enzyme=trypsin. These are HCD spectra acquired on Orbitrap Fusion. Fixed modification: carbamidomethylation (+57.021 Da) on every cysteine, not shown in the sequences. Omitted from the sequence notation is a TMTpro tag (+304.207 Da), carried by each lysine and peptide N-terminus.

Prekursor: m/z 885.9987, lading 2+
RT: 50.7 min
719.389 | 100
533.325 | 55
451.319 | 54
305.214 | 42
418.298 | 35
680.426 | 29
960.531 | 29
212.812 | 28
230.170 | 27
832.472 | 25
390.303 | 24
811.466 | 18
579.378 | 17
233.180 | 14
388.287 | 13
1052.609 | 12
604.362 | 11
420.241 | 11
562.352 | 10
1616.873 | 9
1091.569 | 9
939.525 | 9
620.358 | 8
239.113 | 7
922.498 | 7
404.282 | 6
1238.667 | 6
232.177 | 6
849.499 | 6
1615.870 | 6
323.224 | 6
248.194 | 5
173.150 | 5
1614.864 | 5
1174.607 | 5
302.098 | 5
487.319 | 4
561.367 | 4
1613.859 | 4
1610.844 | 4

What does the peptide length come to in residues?
10 residues in total.

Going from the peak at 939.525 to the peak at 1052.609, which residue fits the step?
The separation is 113.084, consistent with leucine or isoleucine (L/I) at residue mass 113.084.

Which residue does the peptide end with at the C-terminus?
K (lysine).

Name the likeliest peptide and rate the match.
IDADIQMTQK - 99%

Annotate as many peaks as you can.
451.319 → y1
579.378 → y2
680.426 → y3
811.466 → y4
939.525 → y5
1052.609 → y6
1238.667 → y8
418.298 → b1
533.325 → b2
604.362 → b3
719.389 → b4
832.472 → b5
960.531 → b6
1091.569 → b7
561.367 → y2-18
562.352 → y2-17
922.498 → y5-17
1174.607 → b8-18
390.303 → a1
302.098 → DAD internal
305.214 → intact tag